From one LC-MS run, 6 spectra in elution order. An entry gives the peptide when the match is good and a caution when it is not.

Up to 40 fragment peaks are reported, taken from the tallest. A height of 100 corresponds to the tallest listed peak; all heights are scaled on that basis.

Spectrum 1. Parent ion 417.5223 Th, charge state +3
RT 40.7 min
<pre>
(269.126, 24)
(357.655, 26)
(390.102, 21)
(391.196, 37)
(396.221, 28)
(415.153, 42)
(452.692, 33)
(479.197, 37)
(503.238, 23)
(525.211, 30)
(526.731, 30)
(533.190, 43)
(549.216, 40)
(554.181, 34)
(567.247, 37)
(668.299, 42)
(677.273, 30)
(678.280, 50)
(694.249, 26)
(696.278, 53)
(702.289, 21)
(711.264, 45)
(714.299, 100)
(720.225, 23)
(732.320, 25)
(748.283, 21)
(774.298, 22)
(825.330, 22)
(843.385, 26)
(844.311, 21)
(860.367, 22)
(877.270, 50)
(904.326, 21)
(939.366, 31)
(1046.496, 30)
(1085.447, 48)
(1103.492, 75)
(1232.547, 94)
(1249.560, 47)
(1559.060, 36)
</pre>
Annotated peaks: none made
Proposed peptide: no peptide assigned

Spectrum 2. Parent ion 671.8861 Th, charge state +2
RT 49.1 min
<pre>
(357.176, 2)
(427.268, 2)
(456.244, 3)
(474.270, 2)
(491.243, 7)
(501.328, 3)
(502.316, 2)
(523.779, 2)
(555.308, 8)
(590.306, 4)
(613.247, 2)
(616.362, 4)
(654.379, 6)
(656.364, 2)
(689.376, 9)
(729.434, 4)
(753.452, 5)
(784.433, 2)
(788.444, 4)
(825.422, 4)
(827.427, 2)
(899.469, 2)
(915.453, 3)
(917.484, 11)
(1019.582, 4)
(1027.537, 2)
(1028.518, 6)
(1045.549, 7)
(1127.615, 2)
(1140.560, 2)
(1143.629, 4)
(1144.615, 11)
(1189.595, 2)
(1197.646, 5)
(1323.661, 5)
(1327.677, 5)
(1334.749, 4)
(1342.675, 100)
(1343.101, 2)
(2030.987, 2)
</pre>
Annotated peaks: y4 at 491.243, y5 +V at 590.306, y6 +V at 689.376, y7 +V at 788.444, y8 +E at 917.484, y9 +Q at 1045.549, y10 +V at 1144.615, b5 at 555.308, b6 +V at 654.379, b7 +V at 753.452, y8-H2O at 899.469, y9-H2O at 1027.537, y9-NH3 at 1028.518, VQE internal at 357.176, VVQE internal at 456.244
Proposed peptide: VVVQEVVVTQKD (0.99)
Calculated monoisotopic mass: 1341.7504 Da; Mass error: +5.4 ppm; Intensity explained: 34%; Taxon: Homo sapiens

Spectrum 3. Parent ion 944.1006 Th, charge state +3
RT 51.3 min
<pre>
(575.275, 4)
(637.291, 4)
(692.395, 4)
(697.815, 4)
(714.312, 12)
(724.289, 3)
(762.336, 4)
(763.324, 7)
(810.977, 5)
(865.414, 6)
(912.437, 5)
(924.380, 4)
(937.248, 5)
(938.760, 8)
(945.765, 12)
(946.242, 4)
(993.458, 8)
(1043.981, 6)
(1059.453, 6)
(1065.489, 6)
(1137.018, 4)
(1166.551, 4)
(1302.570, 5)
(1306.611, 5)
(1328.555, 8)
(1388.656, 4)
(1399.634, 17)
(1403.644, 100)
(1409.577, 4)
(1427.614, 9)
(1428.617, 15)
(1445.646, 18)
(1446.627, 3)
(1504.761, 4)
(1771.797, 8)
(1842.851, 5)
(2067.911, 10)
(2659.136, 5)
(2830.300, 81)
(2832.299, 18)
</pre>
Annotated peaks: y9 at 865.414, y10 +Q at 993.458, y14 at 1306.611, y15 +P at 1403.644, y19 at 1771.797, y20 +A at 1842.851, b6 at 762.336, b9 +PEA at 1059.453, b12 +GET(-18.01) at 1328.555, b13 +V at 1427.614, a13 at 1399.634, b13+i at 1428.617
Proposed peptide: WM(+15.99)QVSNPEAGET(-18.01)VPGGQAQTGASTESGR (0.15) or WM(+15.99)QVSNPEAGE(-18.01)TVPGGQAQTGASTESGR (0.10) or W(+15.99)MQVSNPEAGET(-18.01)VPGGQAQTGASTESGR (0.10)

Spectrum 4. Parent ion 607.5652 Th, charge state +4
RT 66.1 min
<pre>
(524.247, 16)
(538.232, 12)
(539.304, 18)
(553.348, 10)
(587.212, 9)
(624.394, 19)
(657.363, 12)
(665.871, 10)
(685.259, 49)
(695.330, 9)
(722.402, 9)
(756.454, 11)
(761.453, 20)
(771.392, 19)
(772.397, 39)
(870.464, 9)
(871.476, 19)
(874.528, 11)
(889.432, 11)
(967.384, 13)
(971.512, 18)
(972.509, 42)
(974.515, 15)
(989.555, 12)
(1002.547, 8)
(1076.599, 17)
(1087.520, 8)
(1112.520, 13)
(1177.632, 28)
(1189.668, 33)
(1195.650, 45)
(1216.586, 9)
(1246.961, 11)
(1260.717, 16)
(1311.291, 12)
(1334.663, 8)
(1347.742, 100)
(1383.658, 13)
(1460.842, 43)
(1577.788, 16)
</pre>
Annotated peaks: y4 at 553.348, y5 +A at 624.394, y6 +H at 761.453, y7 +L at 874.528, y8 +D at 989.555, y9 +S at 1076.599, y10 +L at 1189.668, y11 +A at 1260.717, y12 +S at 1347.742, y13 +L at 1460.842, b5 at 538.232, b6 +M(+15.99) at 685.259, b9 +PNA at 967.384, y12-NH3^2 at 665.871, y13-NH3^2 at 722.402
Proposed peptide: AHVDDM(+15.99)PNALSALSDLHAHKLR (0.95)
Calculated monoisotopic mass: 2426.2125 Da; Mass error: +7.9 ppm; Intensity explained: 47%; Taxon: Homo sapiens

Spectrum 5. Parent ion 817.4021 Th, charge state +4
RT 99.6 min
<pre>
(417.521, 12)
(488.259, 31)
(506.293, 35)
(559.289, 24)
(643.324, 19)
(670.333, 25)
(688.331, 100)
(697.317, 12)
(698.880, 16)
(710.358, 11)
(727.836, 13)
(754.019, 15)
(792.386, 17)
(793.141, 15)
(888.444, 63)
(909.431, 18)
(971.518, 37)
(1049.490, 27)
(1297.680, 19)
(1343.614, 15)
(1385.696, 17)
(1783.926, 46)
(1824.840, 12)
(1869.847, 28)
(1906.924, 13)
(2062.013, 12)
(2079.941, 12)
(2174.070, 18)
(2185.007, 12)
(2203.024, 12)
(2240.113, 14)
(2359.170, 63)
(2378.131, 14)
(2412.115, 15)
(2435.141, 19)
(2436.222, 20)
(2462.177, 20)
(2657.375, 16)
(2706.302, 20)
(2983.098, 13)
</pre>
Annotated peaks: y4 at 488.259, y5 +A at 559.289, y6 +E at 688.331, y8 +TV at 888.444, y20^2 at 1049.490, b4 at 506.293, b9 at 971.518, b12 +PTQ at 1297.680, b13^2 +V at 698.880, y6-H2O at 670.333, b24-H2O at 2462.177
Proposed peptide: KYTLPPGVDPTQVSSSLSPEGTLTVEAPM(+15.99)PK with an aluminium ion in place of three protons (+23.958 Da); the site is not settled (0.30)

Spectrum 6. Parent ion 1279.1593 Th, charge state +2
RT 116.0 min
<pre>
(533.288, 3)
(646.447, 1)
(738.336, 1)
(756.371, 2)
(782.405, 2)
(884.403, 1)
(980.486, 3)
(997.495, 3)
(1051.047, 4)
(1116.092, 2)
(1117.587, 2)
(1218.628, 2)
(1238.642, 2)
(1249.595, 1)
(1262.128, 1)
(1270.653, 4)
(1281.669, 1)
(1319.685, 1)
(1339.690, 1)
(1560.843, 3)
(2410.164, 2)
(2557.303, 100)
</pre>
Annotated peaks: y5 at 533.288, y11 at 1117.587, y12 +T at 1218.628, y13 +T at 1319.685, y15 +QL at 1560.843, y20^2 at 1051.047, b8 at 884.403, b9 +L at 997.495, b11 +QL at 1238.642, b12 +T at 1339.690, b7-H2O at 738.336, b9-NH3 at 980.486, parent-NH3^2 at 1270.653, parent at 2557.303
Proposed peptide: TLNQPDSQLQLTTGN(-17.03)GLFLSEGLK (0.35)

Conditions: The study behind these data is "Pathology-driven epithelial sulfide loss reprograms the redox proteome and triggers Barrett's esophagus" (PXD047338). Sample organism: Homo sapiens. Conditions of this sample: material: esophageal biopsy. Protease: trypsin. Instrument for these spectra: timsTOF Pro 2.